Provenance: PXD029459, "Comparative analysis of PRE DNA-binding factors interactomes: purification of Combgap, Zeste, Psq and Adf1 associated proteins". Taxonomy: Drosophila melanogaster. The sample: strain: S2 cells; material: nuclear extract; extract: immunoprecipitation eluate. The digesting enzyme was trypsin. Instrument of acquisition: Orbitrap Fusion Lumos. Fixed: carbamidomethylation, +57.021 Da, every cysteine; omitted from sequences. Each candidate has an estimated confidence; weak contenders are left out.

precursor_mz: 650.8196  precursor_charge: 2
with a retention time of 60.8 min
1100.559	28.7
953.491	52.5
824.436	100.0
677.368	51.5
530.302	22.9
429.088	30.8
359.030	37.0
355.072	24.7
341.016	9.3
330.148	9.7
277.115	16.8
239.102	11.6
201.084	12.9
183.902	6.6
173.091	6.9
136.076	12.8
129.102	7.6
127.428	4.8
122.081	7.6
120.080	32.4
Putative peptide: EAFEFFINQR
How sure: 0.99
Mods: none; Chemical formula: C61H85N15O17; Calculated monoisotopic mass: 1299.6248 Da; Backbone bonds with an ion: 5 of 9; Taxon: Drosophila melanogaster; Residues the ladder does not order: E1-A2, I7-R10
Assignments:
120.080	F immonium
173.091	a2
201.084	b2
277.115	internal FE
330.148	b3-H2O
530.302	y4
677.368	y5
824.436	y6
953.491	y7
1100.559	y8